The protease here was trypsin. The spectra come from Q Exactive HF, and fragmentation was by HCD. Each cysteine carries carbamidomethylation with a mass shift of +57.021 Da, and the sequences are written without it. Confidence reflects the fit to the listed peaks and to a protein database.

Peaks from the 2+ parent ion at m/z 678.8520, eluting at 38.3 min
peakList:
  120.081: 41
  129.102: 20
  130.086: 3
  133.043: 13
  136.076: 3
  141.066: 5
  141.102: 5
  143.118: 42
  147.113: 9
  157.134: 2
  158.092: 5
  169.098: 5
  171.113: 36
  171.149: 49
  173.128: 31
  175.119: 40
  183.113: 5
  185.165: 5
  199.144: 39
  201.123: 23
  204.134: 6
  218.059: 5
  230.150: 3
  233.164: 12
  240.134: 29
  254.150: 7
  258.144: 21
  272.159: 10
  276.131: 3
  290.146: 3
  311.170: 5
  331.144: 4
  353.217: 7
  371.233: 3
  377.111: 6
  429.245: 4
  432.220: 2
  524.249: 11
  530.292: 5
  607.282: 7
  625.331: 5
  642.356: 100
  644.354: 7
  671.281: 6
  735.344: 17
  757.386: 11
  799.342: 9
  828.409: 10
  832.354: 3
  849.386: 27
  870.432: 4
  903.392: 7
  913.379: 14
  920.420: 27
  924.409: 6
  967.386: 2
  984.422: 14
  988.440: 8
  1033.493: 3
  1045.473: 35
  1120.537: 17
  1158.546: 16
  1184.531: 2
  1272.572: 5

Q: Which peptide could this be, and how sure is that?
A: VVIGCADPIQER
How sure: 99%

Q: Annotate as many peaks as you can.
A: y1+ 175.119; y3+ 432.220; y5+ 642.356; y6+ 757.386; y9+ 1045.473; y10+ 1158.546; b2+ 199.144; y1-NH3+ 158.092; y5-NH3+ 625.331; a2+ 171.149; int. IGC 331.144; imm C(cam) 133.043

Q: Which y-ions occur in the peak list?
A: y1, y3, y5, y6, y9 and y10.

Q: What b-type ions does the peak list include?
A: b2.

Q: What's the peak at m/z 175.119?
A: m/z 175.119 is identified as y1+, representing the last residue (R), charge 1+.